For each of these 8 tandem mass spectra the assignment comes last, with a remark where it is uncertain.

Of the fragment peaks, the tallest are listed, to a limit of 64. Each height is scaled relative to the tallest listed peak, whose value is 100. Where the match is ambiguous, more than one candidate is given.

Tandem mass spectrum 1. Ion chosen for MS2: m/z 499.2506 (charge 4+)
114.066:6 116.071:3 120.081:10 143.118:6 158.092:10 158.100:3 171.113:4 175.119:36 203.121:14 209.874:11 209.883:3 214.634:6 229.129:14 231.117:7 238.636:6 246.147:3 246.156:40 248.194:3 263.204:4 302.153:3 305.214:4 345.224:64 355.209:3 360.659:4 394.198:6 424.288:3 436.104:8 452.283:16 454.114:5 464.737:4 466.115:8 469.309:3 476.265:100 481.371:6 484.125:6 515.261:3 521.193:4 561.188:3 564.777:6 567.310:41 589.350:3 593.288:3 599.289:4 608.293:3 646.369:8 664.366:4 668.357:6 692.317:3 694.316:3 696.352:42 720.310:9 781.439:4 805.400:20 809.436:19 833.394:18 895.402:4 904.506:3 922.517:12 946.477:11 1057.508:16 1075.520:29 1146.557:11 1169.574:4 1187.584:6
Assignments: 175.119 y1 +R; 246.156 y2 +A; 345.224 y3 +V; 476.265 y4 +M; 238.636 y4++; 589.350 y5 +I; 646.369 y6 +G; 452.283 b1 +[TMTpro]-F; 567.310 b2 +D; 720.310 b3 +E[Cation:Al]; 833.394 b4 +I; 946.477 b5 +L; 1075.520 b6 +E; 1146.557 b7 +A; 158.092 y1-NH3; 229.129 y2-NH3; 1057.508 b6-H2O; 424.288 a1; 692.317 a3; 805.400 a4; 143.118 GI-CO internal; 171.113 GI internal; 203.121 MV-CO internal; 231.117 MV internal; 302.153 GIM internal; 120.081 immonium F; 305.214 intact tag
Assignment: [TMTpro]-FDEILEASDGIMVAR and an aluminium ion in place of three protons (+23.958 Da), position not fixed by the fragments (prob. 90%)

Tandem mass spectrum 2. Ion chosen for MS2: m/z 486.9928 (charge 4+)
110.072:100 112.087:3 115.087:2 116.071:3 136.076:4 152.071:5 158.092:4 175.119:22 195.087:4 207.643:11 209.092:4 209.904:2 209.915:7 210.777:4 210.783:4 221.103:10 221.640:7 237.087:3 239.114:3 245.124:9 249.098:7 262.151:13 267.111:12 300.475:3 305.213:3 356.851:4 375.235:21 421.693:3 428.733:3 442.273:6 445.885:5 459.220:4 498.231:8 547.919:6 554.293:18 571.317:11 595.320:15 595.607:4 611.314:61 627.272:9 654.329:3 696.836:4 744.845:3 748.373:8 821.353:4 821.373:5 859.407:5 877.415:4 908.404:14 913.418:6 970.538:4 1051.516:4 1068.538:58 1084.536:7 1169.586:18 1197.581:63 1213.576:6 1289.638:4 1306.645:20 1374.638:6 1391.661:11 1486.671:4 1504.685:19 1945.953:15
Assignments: no ion series assigned
Assignment: unknown

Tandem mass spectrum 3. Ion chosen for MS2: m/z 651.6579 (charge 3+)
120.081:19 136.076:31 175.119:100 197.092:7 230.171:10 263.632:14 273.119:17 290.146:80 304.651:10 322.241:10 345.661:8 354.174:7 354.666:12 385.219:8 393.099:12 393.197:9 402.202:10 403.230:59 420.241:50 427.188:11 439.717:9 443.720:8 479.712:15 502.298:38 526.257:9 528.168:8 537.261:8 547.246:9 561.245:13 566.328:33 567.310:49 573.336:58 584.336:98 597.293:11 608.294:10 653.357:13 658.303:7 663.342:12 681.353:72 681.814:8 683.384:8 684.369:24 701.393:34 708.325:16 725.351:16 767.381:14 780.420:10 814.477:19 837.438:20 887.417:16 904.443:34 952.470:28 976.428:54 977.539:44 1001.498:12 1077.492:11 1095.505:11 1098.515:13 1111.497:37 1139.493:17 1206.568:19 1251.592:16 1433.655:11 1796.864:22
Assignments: 175.119 y1 +R; 290.146 y2 +D; 403.230 y3 +L; 502.298 y4 +V; 573.336 y5 +A; 701.393 y6 +Q; 814.477 y7 +I; 977.539 y8 +Y; 420.241 b1 +[TMTpro]-D; 567.310 b2 +F; 681.353 b3 +N; 780.420 b4 +V; 837.438 b5 +G; 976.428 b6 +D[Cation:Al]; 1139.493 b7 +Y; 273.119 y2-NH3; 385.219 y3-H2O; 683.384 y6-H2O; 684.369 y6-NH3; 1098.515 y9-H2O; 663.342 b3-H2O; 1433.655 b10-H2O; 653.357 a3; 1111.497 a7; 120.081 immonium F; 136.076 immonium Y
Assignment: [TMTpro]-DFNVGDYIQAVLDR + an aluminium ion in place of three protons (+23.958 Da) (site open) (prob. 90%)

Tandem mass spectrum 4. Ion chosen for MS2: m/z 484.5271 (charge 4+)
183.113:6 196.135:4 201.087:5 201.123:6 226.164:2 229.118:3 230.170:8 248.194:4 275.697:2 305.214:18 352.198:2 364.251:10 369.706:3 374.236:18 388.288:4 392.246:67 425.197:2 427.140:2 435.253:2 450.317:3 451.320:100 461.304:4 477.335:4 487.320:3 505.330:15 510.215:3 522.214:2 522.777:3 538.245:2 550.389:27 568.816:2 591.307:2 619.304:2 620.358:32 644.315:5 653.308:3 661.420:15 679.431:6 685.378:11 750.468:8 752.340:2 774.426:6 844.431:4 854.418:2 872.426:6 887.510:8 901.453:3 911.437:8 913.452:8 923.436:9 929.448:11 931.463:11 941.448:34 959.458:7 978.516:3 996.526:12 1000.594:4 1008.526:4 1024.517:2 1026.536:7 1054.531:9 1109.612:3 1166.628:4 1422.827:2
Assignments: 451.320 y1 +K[TMTpro]; 226.164 y1++; 550.389 y2 +V; 275.697 y2++; 679.431 y3 +E; 750.468 y4 +A; 392.246 b1 +[TMTpro]-S; 505.330 b2 +L; 644.315 b3 +D[Cation:Al]; 872.426 b5 +LD; 959.458 b6 +S; 661.420 y3-H2O; 487.320 b2-H2O; 854.418 b5-H2O; 941.448 b6-H2O; 1054.531 b7-H2O; 364.251 a1; 477.335 a2; 844.431 a5; 931.463 a6; 183.113 SI-H2O internal; 201.087 AE internal; 201.123 SI internal; 229.118 LD internal; 305.214 intact tag
Assignment: [TMTpro]-SLDLDSIIAEVK[TMTpro] plus an aluminium ion in place of three protons (+23.958 Da), site not determined (prob. 90%)

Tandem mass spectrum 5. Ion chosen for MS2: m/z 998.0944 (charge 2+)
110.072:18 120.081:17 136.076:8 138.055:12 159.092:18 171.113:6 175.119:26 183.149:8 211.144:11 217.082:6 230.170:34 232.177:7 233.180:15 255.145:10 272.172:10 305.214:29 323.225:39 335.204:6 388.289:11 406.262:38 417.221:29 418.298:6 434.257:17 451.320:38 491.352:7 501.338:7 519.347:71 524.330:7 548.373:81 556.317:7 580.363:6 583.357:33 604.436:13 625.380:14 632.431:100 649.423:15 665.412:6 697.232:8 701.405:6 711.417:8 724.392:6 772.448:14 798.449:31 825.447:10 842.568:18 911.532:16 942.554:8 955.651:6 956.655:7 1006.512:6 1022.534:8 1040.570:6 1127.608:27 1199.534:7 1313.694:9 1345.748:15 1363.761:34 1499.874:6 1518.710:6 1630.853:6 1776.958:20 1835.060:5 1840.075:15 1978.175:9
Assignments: no ion series assigned
Assignment: none found

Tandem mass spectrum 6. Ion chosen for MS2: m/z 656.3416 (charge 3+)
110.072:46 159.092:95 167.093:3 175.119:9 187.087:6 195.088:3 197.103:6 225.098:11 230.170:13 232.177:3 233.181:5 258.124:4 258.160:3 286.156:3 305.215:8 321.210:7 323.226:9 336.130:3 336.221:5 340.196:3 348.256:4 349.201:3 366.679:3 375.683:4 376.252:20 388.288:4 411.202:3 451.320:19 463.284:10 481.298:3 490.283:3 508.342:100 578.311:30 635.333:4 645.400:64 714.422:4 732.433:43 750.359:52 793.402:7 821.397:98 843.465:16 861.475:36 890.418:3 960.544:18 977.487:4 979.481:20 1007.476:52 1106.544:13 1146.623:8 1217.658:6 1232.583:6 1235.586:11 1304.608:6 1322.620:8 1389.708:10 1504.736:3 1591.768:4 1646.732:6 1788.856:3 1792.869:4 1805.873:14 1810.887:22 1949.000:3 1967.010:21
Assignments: 451.320 y1 +K[TMTpro]; 508.342 y2 +G; 645.400 y3 +H; 732.433 y4 +S; 861.475 y5 +E; 960.544 y6 +V; 1146.623 y7 +W; 1217.658 y8 +A; 1389.708 y10 +GD; 1504.736 y11 +N[Deamidated]; 1591.768 y12 +S; 376.252 b1 +[TMTpro]-A; 463.284 b2 +S; 578.311 b3 +N[Deamidated]; 635.333 b4 +G; 750.359 b5 +D; 821.397 b6 +A; 1007.476 b7 +W; 1106.544 b8 +V; 1235.586 b9 +E; 1322.620 b10 +S; 714.422 y4-H2O; 843.465 y5-H2O; 1304.608 b10-H2O; 348.256 a1; 793.402 a6; 979.481 a7; 1967.010 precursor; 167.093 HG-CO internal; 195.088 HG internal; 197.103 SH-CO internal; 225.098 SH internal; 258.124 AW internal; 258.160 WV-CO internal; 286.156 WV internal; 110.072 immonium H; 159.092 immonium W; 305.215 intact tag
Assignment: [TMTpro]-ASN[Deamidated]GDAWVESHGK[TMTpro] (prob. 99%)

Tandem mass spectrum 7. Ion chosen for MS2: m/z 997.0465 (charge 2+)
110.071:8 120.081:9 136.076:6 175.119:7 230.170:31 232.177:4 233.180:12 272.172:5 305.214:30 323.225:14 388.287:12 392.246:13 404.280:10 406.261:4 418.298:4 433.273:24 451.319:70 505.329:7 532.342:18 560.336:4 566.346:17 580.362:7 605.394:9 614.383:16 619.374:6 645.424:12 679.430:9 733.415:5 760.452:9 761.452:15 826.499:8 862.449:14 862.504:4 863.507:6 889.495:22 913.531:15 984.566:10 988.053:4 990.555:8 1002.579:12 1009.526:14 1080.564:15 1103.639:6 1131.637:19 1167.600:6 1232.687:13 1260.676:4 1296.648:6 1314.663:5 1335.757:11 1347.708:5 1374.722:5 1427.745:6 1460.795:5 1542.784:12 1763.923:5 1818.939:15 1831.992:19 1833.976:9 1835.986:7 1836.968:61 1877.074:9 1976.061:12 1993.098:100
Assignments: 451.319 y1 +K[TMTpro]; 566.346 y2 +D; 679.430 y3 +I; 826.499 y4 +F; 913.531 y5 +S; 984.566 y6 +A; 1131.637 y7 +F; 1260.676 y8 +Q[Deamidated]; 1374.722 y9 +N; 392.246 b1 +[TMTpro]-S; 505.329 b2 +L; 619.374 b3 +N; 733.415 b4 +N; 1009.526 b6 +Q[Deamidated]F; 1080.564 b7 +A; 1167.600 b8 +S; 1314.663 b9 +F; 1427.745 b10 +I; 1542.784 b11 +D; 1296.648 b9-H2O; 1993.098 precursor; 120.081 immonium F; 305.214 intact tag
Assignment: [TMTpro]-SLNNQ[Deamidated]FASFIDK[TMTpro] (prob. 99%)

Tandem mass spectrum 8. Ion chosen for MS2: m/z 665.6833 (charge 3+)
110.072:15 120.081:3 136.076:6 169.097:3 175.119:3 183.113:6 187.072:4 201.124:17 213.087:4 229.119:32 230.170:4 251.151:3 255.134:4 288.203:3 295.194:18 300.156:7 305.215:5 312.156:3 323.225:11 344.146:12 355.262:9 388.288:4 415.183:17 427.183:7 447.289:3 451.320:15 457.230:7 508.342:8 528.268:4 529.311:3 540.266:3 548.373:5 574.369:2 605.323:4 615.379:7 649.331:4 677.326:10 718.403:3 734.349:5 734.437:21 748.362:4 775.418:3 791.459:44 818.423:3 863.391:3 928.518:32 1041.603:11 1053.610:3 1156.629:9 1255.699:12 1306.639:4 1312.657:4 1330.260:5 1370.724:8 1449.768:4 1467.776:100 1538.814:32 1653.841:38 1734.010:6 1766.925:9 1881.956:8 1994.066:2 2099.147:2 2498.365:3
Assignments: 451.320 y1 +K[TMTpro]; 508.342 y2 +G; 734.437 y4 +PE; 791.459 y5 +G; 928.518 y6 +H; 1041.603 y7 +L; 1156.629 y8 +D; 1255.699 y9 +V; 1370.724 y10 +D; 1467.776 y11 +P; 1538.814 y12 +A; 1653.841 y13 +D; 1766.925 y14 +I; 1881.956 y15 +D; 229.119 b2 +LD; 457.230 b4 +ID; 528.268 b5 +A; 1449.768 y11-H2O; 818.423 y13-H2O++; 201.124 a2; 169.097 AP internal; 187.072 DA internal; 213.087 PD internal; 251.151 LH internal; 300.156 IDA internal; 312.156 PDV internal; 344.146 DID internal; 415.183 DIDA internal; 427.183 PDVD internal; 540.266 PDVDL internal; 677.326 PDVDLH internal; 110.072 immonium H; 305.215 intact tag
Assignment: LDIDAPDVDLHGPEGK[TMTpro] (prob. 99%)

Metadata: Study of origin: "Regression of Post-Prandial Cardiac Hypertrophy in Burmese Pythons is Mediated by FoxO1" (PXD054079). organism=Python bivittatus. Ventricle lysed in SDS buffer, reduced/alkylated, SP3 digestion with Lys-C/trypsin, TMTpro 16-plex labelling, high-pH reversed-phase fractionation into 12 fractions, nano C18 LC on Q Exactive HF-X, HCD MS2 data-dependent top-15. enzyme=trypsin. The instrument used was Q Exactive HF-X. The peak lists were processed by MaxQuant, which moves fragments of known charge to their 1+ m/z.